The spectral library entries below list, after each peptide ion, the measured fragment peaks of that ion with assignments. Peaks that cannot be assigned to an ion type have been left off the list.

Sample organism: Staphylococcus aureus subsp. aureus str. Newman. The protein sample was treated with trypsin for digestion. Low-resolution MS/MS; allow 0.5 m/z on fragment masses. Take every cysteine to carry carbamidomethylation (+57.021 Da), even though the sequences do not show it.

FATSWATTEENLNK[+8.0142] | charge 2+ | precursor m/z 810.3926
[
496.24;23 [y4]
565.40;8 [a5]
575.27;24 [b5-H2O]
593.27;10 [b5]
625.40;13 [y5]
664.44;10 [b6]
692.44;27 [y12-H2O 2+]
736.53;7 [y6-H2O]
747.49;15 [b7-H2O]
754.44;25 [y6]
801.27;26 [p-H2O 2+]
848.43;11 [b8-H2O]
855.43;35 [y7]
956.53;89 [y8]
1009.58;13 [y9-H2O]
1027.59;100 [y9]
1124.61;9 [b10]
1213.66;43 [y10]
1238.63;11 [b11]
1300.69;13 [y11]
1351.80;11 [b12]
1401.72;9 [y12]
1465.73;9 [b13]
]
P(correct): 99%

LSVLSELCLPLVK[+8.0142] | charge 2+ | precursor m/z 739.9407
[
282.14;12 [b3-H2O]
464.32;100 [y4]
577.44;25 [y5]
611.44;20 [b6-H2O]
629.29;8 [b6]
639.84;17 [y11 2+]
674.44;17 [y12-H2O 2+]
720.45;9 [y6-NH3]
850.57;50 [y7]
884.42;14 [b8-H2O]
902.36;16 [b8]
979.52;47 [y8]
997.50;31 [b9-H2O]
1015.66;35 [b9]
1066.65;79 [y9]
1179.74;22 [y10]
1324.71;39 [b12]
]
P(correct): 99%

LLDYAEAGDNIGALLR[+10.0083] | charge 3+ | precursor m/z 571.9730
[
227.18;6 [b2]
342.30;6 [b3]
411.37;14 [y3]
482.39;11 [y4]
539.43;100 [y5]
588.31;20 [b11 2+]
617.00;6 [b12 2+]
634.54;5 [y6-H2O]
652.53;9 [y6]
705.39;12 [b6]
744.45;8 [y14 2+]
765.28;10 [b15 2+]
776.48;6 [b7]
1062.51;27 [b10]
]
P(correct): 99%

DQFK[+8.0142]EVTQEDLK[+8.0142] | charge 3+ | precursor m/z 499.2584
[
227.03;4 [b2-NH3]
244.05;8 [b2]
268.19;14 [y2]
371.21;9 [y6 2+]
492.68;10 [b8 2+]
512.36;9 [y4]
553.41;7 [y9 2+]
557.27;3 [b9 2+]
606.00;19 [b10-H2O 2+]
614.84;11 [b10 2+]
626.81;100 [y10 2+]
640.39;16 [y5]
656.34;5 [b5]
741.46;11 [y6]
742.50;4 [y6 13C]
755.50;9 [b6]
838.46;3 [b7-H2O]
856.42;2 [b7]
]
P(correct): 99%